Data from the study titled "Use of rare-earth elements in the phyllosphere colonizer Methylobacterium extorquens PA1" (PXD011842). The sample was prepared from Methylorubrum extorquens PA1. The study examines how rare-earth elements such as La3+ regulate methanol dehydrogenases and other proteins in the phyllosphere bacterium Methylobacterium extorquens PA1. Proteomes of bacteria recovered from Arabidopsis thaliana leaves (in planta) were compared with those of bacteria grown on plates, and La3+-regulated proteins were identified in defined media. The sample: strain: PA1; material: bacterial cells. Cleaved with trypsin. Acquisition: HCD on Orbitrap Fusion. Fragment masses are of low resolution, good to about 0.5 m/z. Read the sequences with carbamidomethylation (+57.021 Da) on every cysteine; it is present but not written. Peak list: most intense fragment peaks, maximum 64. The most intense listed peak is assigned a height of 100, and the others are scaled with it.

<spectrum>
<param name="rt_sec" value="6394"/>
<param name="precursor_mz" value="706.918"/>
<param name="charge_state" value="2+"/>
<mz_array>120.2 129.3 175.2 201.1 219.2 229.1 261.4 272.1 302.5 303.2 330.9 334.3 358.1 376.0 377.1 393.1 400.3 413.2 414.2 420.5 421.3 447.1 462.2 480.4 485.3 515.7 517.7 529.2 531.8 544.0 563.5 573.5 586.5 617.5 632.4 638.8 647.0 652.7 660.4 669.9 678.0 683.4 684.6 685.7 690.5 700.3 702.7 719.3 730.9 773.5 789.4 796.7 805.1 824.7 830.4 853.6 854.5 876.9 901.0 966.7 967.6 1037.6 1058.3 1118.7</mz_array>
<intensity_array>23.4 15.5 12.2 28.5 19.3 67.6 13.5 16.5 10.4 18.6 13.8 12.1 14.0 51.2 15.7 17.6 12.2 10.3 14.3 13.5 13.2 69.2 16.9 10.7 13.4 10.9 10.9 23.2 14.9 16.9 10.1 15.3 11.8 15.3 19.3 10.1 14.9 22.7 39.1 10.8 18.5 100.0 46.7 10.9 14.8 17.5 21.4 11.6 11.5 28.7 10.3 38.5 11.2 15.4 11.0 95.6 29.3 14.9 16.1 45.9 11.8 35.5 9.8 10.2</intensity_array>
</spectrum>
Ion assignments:
y1 +R 175.2
y3 +GA 303.2
y6 +ALV 586.5
y7 +P 683.4
y8 +L 796.7
y9 +G 853.6
y10 +I 966.7
y11 +A 1037.6
b2 +DL 229.1
b3 +F 376.0
b4 +A 447.1
b6 +IG 617.5
b3-H2O 358.1
a2 201.1
F immonium 120.2
b3 M+1 377.1
y7 M+1 684.6
y9 M+1 854.5
y10 M+1 967.6
Best match: DLFAIGLPALVGAR
Conf.: 99%
Not ruled out: none
PTMs: none | Monoisotopic mass: 1411.8187 Da | Matched intensity: 52% | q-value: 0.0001 | Observed mass: 1411.821 Da | Order not shown by the fragments: D1-L2, A9-V11, G12-A13